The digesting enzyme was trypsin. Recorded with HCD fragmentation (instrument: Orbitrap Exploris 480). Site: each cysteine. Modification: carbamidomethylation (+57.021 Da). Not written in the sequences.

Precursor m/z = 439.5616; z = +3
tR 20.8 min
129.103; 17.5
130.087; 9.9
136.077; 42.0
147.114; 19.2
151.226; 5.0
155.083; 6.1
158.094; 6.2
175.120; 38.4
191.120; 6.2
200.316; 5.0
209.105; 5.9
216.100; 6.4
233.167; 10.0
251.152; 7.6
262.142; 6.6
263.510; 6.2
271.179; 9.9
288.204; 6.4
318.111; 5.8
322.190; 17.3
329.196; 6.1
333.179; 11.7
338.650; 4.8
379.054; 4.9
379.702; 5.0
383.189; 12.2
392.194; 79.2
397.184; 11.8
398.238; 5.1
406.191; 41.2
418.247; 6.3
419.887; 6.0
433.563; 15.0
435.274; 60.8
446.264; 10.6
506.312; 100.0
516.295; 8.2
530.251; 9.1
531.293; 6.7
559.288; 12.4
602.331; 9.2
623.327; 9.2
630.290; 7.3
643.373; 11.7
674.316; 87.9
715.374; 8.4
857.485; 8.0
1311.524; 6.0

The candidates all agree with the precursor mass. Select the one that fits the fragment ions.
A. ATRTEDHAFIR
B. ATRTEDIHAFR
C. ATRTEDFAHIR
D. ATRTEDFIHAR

A
Matched b and y fragment ions: 12 for A, 8 for B, 9 for C and 8 for D.

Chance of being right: 0.99
Interpreted peaks: 506.312 -> y(4), 674.316 -> b(6), 435.274 -> y(3), 406.191 -> b(7)^2, 175.120 -> y(1), 322.190 -> y(5)^2, 433.563 -> precursor-H2O^3, 559.288 -> b(5), 397.184 -> b(7)-H2O^2, 643.373 -> y(5), 271.179 -> y(2)-NH3, 623.327 -> y(10)^2, 531.293 -> a(5), 288.204 -> y(2), 418.247 -> y(3)-NH3, 158.094 -> y(1)-NH3, 155.083 -> b(2)-H2O, 329.196 -> b(3), 209.105 -> HA internal, 379.702 -> y(6)^2